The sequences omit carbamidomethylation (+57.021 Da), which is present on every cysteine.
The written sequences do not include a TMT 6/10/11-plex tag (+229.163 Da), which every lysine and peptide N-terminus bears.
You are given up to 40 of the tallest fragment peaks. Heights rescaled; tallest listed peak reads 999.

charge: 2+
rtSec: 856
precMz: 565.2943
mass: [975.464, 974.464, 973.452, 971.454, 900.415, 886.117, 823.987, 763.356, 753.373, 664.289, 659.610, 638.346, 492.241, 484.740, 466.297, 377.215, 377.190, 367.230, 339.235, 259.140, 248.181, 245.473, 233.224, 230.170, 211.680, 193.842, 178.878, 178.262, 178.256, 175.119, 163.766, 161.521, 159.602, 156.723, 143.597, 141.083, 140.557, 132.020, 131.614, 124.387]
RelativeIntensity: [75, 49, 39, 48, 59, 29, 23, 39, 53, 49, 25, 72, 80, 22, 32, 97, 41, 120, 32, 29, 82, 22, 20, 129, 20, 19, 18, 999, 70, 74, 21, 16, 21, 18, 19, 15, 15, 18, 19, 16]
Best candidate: HVGDDTTR
Conf.: near certain, 98%
Competing matches: none
Mods: only the fixed ones; Elemental formula: C43[13C]4H77N14[15N]O17; Error: +1.2 ppm; Explained intensity: 32%; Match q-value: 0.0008; Residues the ladder does not order: G3-D4
Peak annotations: 175.119: y_1+; 230.170: whole tag; 259.140: y_2-NH3+; 339.235: a_1+; 367.230: b_1+; 377.190: b_5++; 377.215: y_3+; 466.297: b_2+; 492.241: y_4+; 638.346: b_4+; 664.289: y_6+; 753.373: b_5+; 763.356: y_7+

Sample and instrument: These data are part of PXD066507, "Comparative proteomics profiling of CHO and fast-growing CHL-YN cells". Origin (species): Cricetulus griseus. Sample conditions: tmt channels: CHO-K1-IgG cells, CHL-YN-IgG cells, lung tissue (triplicates); fraction: 23. Enzymatic digestion was performed using trypsin. Tandem mass spectra were obtained on Orbitrap Fusion Lumos by means of HCD fragmentation.